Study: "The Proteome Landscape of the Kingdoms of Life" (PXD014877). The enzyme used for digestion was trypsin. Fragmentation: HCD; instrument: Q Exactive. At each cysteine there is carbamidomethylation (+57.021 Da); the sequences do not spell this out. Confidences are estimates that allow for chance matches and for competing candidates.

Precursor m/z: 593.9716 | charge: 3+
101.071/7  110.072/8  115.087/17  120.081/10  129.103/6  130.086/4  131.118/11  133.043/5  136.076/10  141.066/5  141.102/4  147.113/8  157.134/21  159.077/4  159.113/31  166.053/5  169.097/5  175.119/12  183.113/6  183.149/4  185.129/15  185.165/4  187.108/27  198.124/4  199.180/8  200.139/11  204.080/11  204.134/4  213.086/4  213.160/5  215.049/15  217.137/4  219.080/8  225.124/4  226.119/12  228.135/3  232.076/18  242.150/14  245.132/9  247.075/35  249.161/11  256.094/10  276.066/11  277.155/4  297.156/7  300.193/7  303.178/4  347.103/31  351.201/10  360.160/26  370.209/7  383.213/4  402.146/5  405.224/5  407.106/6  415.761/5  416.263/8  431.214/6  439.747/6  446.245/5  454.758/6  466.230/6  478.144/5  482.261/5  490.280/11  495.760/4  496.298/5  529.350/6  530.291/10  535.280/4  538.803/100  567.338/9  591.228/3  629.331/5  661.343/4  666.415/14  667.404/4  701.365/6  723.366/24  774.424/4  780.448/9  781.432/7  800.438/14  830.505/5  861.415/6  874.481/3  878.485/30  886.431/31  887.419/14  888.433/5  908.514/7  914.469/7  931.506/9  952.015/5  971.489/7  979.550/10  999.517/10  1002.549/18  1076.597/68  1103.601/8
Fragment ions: 175.119: y1 | 303.178: y2 | 416.263: y3 | 529.350: y4 | 780.448: y6 | 908.514: y7 | 454.758: y7++ | 979.550: y8 | 490.280: y8++ | 1076.597: y9 | 538.803: y9++ | 232.076: b2 | 347.103: b3 | 478.144: b4 | 591.228: b5 | 446.245: y7-NH3++ | 530.291: y9-NH3++ | 204.080: a2 | 297.156: int(PAQ) | 360.160: int(DML) | 407.106: int(CDM) | 661.343: int(PAQNHL) | 101.071: immonium Q | 110.072: immonium H | 133.043: immonium C(cam)
Match: ACDMLIPAQNHLLQR
Reliability: 99%
Modifications: only the fixed ones
Monoisotopic mass: 1778.8920 Da
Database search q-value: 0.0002
From protein: A-kinase anchoring protein 8 (AKAP8, A0A8V0XM32)
Residues whose order the peaks leave open: A1-C2, N10-H11